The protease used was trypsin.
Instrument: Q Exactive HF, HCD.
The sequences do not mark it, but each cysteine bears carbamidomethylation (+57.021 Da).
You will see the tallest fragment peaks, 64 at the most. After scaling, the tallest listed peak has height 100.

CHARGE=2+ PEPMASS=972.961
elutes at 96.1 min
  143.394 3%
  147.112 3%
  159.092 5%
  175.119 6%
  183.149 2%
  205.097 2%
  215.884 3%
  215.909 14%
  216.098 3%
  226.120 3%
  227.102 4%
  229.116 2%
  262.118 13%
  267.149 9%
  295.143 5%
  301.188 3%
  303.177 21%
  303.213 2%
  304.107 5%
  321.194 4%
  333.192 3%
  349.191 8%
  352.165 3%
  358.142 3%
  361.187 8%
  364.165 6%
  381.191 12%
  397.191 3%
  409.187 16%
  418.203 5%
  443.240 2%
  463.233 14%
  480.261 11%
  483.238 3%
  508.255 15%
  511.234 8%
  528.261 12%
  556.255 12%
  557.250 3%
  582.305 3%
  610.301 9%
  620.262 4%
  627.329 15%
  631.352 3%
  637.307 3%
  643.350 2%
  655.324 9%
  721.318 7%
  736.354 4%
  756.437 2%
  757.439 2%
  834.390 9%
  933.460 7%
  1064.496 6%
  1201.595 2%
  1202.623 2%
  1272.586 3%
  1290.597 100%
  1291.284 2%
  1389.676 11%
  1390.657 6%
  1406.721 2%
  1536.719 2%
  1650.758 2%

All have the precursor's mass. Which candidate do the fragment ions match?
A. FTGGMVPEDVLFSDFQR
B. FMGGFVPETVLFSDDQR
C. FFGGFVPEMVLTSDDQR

Option: C; peptide: FFGGFVPEMVLTSDDQR.

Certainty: firm, 99%
Fragment assignments: y11 at 1290.597, y2 at 303.177, b4 at 409.187, a6 at 627.329, int. FGG at 262.118, b5 at 556.255, a5 at 528.261, a4 at 381.191, y12 at 1389.676, y7 at 834.390, a2 at 267.149, b6 at 655.324, int. GGFV at 361.187, y6 at 721.318, y8 at 933.460, y9 at 1064.496, y1 at 175.119, b2 at 295.143, y3 at 418.203, y5 at 620.262, int. PE at 227.102, y11-H2O at 1272.586, b6-H2O at 637.307, int. PEM at 358.142, b3 at 352.165, y15 at 1650.758, y13 at 1536.719, int. FG at 205.097